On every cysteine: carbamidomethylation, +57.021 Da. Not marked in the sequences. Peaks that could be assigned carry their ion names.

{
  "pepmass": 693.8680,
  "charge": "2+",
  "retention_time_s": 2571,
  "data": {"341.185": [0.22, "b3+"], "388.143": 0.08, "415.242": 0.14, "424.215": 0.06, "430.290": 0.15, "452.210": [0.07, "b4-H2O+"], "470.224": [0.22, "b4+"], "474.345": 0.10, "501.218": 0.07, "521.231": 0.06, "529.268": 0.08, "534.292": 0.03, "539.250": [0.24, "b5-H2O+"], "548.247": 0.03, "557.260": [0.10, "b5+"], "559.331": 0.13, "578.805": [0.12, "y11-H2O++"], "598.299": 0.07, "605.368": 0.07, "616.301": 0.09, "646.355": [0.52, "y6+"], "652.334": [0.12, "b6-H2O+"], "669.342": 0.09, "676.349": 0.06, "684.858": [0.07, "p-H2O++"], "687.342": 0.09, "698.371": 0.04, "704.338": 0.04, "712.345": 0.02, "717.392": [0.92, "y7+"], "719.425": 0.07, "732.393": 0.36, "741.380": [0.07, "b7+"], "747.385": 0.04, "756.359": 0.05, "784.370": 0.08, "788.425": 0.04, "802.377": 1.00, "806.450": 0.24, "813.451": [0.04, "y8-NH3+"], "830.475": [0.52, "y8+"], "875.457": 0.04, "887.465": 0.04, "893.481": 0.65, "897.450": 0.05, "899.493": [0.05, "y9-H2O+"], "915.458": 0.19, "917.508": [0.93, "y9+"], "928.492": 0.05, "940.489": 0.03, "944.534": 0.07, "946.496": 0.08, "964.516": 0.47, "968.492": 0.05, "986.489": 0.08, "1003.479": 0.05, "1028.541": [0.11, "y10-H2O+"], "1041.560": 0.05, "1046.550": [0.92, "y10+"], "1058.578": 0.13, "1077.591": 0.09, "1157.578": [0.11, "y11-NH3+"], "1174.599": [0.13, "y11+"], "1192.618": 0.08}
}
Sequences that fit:
#1 (fo)-ALQESLASELAAR (leaning)
Neutral mass: 1385.721 Da

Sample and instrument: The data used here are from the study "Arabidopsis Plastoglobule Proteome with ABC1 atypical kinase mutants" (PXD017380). The material is from Arabidopsis thaliana. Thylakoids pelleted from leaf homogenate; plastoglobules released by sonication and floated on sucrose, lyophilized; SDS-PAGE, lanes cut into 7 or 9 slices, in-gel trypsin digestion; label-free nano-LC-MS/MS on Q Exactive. Sample details: strain: Col-0; time: 2.5 weeks growth; medium: soil, 16 hour photoperiod. Protease: trypsin. What were the spectra measured on? Q Exactive.